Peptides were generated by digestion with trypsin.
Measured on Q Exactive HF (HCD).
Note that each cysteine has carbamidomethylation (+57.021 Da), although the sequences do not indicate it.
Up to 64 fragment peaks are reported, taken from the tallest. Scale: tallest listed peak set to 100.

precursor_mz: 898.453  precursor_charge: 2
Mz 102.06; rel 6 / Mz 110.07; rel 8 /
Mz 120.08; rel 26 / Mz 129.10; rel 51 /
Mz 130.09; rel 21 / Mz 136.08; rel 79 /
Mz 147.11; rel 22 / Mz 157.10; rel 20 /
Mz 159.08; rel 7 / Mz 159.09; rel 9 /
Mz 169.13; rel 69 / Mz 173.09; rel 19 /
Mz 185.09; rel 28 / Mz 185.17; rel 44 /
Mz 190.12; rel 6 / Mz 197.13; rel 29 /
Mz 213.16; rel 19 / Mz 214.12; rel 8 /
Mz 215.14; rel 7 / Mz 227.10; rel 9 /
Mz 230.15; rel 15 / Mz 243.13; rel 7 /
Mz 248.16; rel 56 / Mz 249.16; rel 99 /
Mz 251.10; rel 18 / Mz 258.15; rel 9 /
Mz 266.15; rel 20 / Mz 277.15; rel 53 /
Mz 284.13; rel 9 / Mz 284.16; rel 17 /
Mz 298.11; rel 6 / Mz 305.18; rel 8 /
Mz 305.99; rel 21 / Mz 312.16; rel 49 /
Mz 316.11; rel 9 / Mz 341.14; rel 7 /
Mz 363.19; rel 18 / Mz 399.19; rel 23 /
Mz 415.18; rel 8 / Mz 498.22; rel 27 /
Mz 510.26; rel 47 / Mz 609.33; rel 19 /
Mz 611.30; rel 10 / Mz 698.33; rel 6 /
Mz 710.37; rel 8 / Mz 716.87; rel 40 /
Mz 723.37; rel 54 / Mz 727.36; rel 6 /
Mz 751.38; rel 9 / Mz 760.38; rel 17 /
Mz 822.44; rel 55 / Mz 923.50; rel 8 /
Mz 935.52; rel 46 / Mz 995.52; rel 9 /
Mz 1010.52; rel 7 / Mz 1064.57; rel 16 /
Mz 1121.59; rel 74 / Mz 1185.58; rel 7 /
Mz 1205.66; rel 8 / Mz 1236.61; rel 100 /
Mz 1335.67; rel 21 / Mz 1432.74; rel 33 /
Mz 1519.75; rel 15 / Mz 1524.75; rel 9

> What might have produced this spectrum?
LYSPVDGEIVNVFDTK
Confidence: highly likely, 90%

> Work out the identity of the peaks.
[(102.06, "Imm-E"), (120.08, "Imm-F"), (129.10, "y1-H2O"), (130.09, "y1-NH3"), (136.08, "Imm-Y"), (147.11, "y1"), (157.10, "int. SP-CO"), (169.13, "int. PV-CO"), (185.09, "int. SP"), (185.17, "int. IV-CO"), (197.13, "int. PV"), (213.16, "int. IV"), (214.12, "int. VN"), (215.14, "int. EI-CO"), (230.15, "y2-H2O"), (243.13, "int. EI"), (248.16, "y2"), (249.16, "a2"), (251.10, "int. YS"), (266.15, "int. SPV-H2O"), (277.15, "b2"), (284.16, "int. SPV"), (312.16, "int. PVD"), (363.19, "y3"), (399.19, "int. SPVD"), (415.18, "int. DGEI"), (510.26, "y4"), (609.33, "y5"), (611.30, "int. PVDGEI"), (716.87, "y13^2"), (723.37, "y6"), (751.38, "y14-H2O^2"), (760.38, "y14^2"), (822.44, "y7"), (935.52, "y8"), (1064.57, "y9"), (1121.59, "y10"), (1236.61, "y11"), (1335.67, "y12"), (1432.74, "y13"), (1519.75, "y14")]

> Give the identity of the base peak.
That's y11 at m/z 1236.61, in other words the last 11 residues (DGEIVNVFDTK), charge 1+.

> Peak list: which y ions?
y1, y2, y3, y4, y5, y6, y7, y8, y9, y10, y11, y12, y13 and y14.

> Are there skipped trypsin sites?
Zero missed sites.